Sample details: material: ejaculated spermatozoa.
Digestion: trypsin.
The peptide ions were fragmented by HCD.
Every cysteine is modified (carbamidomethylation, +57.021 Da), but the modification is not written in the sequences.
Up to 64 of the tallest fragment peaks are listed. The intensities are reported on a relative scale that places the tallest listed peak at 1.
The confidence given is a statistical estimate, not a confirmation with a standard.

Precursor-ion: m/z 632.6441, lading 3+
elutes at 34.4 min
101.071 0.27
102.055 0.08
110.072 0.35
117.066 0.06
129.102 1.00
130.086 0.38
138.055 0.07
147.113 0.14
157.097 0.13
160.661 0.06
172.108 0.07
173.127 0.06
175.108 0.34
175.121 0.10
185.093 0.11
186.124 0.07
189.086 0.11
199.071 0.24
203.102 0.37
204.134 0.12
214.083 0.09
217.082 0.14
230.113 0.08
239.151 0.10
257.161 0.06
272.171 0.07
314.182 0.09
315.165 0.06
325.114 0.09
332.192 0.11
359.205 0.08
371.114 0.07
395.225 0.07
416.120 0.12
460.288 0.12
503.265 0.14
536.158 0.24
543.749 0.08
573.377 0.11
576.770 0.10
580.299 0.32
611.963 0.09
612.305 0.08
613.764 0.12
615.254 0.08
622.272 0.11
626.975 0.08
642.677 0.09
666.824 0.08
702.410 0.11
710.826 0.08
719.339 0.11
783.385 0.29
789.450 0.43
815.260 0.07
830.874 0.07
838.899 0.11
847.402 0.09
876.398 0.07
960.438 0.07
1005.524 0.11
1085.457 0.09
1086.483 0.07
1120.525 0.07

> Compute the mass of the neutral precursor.
Result 1894.910 Da; calc: (m/z − 1.00728) × 3.

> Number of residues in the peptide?
It contains 17 residues.

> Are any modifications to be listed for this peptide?
Negative.

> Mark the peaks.
y1 147.113 | y2 204.134 | y3 332.192 | y4 460.288 | y5 573.377 | y6 702.410 | y7 789.450 | y7++ 395.225 | y9 1005.524 | y9++ 503.265 | y13++ 719.339 | y14++ 783.385 | b2 203.102 | y1-H2O 129.102 | y1-NH3 130.086 | y2-H2O 186.124 | y3-H2O 314.182 | y3-NH3 315.165 | y13-NH3++ 710.826 | y15-NH3++ 838.899 | b2-H2O 185.093 | b9-H2O 960.438 | a2 175.108 | parent-NH3+++ 626.975 | immonium Q 101.071 | immonium E 102.055

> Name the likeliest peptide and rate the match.
* TTQKDTTDSESELKQGK | 0.99

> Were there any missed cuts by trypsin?
2: after K4 and K14.

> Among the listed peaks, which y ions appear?
y1, y2, y3, y4, y5, y6, y7, y9, y13 and y14.

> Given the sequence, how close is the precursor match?
That is an error of -0.8 ppm, since the calculated m/z is 632.6446.

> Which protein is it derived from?
Cylicin-2 (CYLC2, Q14093), residues 122 to 138.